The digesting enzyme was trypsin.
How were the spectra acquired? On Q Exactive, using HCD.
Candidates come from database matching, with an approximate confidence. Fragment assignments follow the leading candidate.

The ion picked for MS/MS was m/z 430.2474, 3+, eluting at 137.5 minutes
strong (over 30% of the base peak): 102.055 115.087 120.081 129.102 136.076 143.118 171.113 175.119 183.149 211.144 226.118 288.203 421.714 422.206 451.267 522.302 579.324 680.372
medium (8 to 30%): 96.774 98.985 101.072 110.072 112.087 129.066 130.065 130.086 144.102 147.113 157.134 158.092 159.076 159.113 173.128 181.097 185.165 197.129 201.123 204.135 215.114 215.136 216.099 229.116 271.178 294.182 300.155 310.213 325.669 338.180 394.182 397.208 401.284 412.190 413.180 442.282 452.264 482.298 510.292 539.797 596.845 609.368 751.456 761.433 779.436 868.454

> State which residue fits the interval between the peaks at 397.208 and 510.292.
With a residue mass of 113.084, leucine or isoleucine (L/I) matches the gap of 113.084.

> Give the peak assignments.
ion	m/z
internal GA-CO	101.072
immonium E	102.055
immonium R-NH3	112.087
internal GA	129.066
immonium Y	136.076
a2	143.118
y1-NH3	158.092
internal TG	159.076
b2	171.113
internal VT-CO	173.128
y1	175.119
internal PI-CO	183.149
internal VT	201.123
internal PI	211.144
internal VE	229.116
y2-NH3	271.178
y2	288.203
b3	300.155
internal PIV	310.213
b4	397.208
y3	451.267
y3 iso1	452.264
a5	482.298
b5	510.292
y4	522.302
y5	579.324
y6	680.372
y7-H2O	761.433
y7	779.436

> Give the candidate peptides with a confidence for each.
{"AVEPIVTGAYLR": "very high"}

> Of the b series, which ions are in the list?
b2, b3, b4 and b5.

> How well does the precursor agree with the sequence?
With a calculated m/z of 430.2468, the error comes to +1.3 ppm.

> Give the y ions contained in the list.
y1, y2, y3, y4, y5, y6 and y7.